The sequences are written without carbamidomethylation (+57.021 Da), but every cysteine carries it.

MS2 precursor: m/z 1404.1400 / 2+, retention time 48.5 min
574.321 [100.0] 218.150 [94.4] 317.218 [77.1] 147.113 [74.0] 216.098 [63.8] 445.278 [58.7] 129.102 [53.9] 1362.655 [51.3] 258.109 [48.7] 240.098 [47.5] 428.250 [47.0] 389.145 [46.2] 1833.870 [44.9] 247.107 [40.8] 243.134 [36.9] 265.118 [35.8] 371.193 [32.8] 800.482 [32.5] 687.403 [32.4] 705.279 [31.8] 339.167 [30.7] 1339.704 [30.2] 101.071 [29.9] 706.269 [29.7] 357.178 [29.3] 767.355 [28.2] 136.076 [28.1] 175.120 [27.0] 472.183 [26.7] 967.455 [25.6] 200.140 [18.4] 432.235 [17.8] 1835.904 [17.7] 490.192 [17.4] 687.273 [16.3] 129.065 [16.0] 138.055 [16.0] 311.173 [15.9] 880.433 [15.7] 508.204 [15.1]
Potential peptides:
* EYNTNTCDQNLNHCLELIEQVAK as its M+1 isotope, probability 45%
* EYNTNTCDQNLN[Deamidated]HCLELIEQVAK, probability 20%
* EYNTNTCDQN[Deamidated]LNHCLELIEQVAK, probability 10%
* EYNTNTCDQ[Deamidated]NLNHCLELIEQVAK, probability 10%
Protein: Mitochondria-eating protein (SPATA18, Q8TC71); Location: 27-49; Protein's organism: Homo sapiens; Observed mass: 2806.265 Da (M+1 peak)
What each peak is (top candidate):
m/z 101.07: imm(Q)
m/z 129.10: y1-H2O
m/z 136.08: imm(Y)
m/z 147.11: y1
m/z 200.14: y2-H2O
m/z 216.10: NT internal
m/z 218.15: y2
m/z 240.10: EQ-H2O internal
m/z 243.13: LE internal
m/z 258.11: EQ internal
m/z 265.12: a2
m/z 317.22: y3
m/z 339.17: EQV-H2O internal
m/z 357.18: EQV internal
m/z 371.19: IEQ internal
m/z 389.15: b3-H2O
m/z 428.25: y4-NH3
m/z 445.28: y4
m/z 490.19: b4-H2O
m/z 508.20: b4
m/z 574.32: y5
m/z 687.40: y6
m/z 705.28: b6-H2O
m/z 706.27: b6-NH3
m/z 800.48: y7
m/z 1339.70: y11

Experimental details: Species sampled: Homo sapiens. Recorded for this sample: material: ejaculated spermatozoa. The proteins were cleaved with trypsin. Spectra were acquired by HCD fragmentation.